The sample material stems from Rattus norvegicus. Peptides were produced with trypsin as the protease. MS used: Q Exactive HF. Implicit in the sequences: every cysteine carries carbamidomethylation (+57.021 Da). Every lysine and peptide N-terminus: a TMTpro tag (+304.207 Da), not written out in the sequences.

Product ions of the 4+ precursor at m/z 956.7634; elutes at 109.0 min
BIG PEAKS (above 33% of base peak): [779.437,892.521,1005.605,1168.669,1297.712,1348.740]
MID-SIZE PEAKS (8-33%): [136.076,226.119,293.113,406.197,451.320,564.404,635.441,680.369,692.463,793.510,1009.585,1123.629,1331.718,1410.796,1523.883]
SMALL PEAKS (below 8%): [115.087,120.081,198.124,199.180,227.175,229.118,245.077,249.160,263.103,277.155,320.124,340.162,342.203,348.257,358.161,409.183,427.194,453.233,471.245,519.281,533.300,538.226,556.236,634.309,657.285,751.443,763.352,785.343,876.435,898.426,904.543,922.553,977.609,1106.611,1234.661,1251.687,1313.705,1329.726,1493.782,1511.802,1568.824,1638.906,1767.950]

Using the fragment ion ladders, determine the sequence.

Precursor m/z 956.7634 at 4+ works out to 3823.024 Da neutral mass.

y series, read from the C-terminus, starting from water plus a proton (19.018):
y1 451.320: +432.302 = K(+304.21)
y2 564.404: +113.084 = L/I
y3 635.441: +71.037 = A
y4 692.463: +57.022 = G
y5 793.510: +101.047 = T
y6 922.553: +129.043 = E
y7 1009.585: +87.032 = S
y8 1123.629: +114.044 = N
y9 1251.687: +128.058 = Q
y10 1348.740: +97.053 = P
y11 1511.802: +163.062 = Y
y12 1568.824: +57.022 = G
From the end of the y ladder to the whole peptide (MH+): 2255.21 = an unresolved gap

For the b series, read from the N-terminus and start from a proton (1.007):
b2 533.300: +532.293 = a gap (could be M + P, or N + N, after taking off the terminal +304.21, in either order)
b3 680.369: +147.069 = F
b4 779.437: +99.068 = V
b5 892.521: +113.084 = L/I
b6 1005.605: +113.084 = L/I
b7 1168.669: +163.064 = Y
b8 1297.712: +129.043 = E
b9 1410.796: +113.084 = L/I
b10 1523.883: +113.087 = L/I
b11 1638.906: +115.023 = D
b12 1767.950: +129.044 = E

Joining the ladders at b 1767.950 and y 1568.824: 488.27 = an unresolved gap

The steps fix [gap 532.293]FVLLYELLDE[gap 488.27]GYPQNSETGALK, where a mass stands for residues that they leave open. Mass does not tell L from I, so L stands for either.

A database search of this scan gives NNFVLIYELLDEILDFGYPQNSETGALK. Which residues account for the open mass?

- [TMTpro]-NN: calculated 532.293, observed 532.293
- ILDF: calculated 488.263, observed 488.27
Whole peptide: calculated 3823.022 Da, measured 3823.024.

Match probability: 99%
Marked peaks:
imm F	120.08
imm Y	136.08
PQ-CO internal	198.12
LI-CO internal	199.18
PQ internal	226.12
LI internal	227.18
LD internal	229.12
DE internal	245.08
IY-CO internal	249.16
DF internal	263.10
IY internal	277.16
YE internal	293.11
DFG internal	320.12
PQN internal	340.16
LLD internal	342.20
LDE internal	358.16
IYE internal	406.20
PQNS internal	427.19
y1	451.32
ELLD internal	471.25
LIYE internal	519.28
b2	533.30
PQNSE internal	556.24
y2	564.40
y3	635.44
PQNSET internal	657.29
b3	680.37
y4	692.46
a4	751.44
b4	779.44
y5	793.51
b5	892.52
y6-H2O	904.54
y6	922.55
a6	977.61
b6	1005.61
y7	1009.59
y8-NH3	1106.61
y8	1123.63
b7	1168.67
y9-NH3	1234.66
y9	1251.69
b8	1297.71
y10-NH3	1331.72
y10	1348.74
b9	1410.80
y11-H2O	1493.78
y11	1511.80
b10	1523.88
y12	1568.82
b11	1638.91
b12	1767.95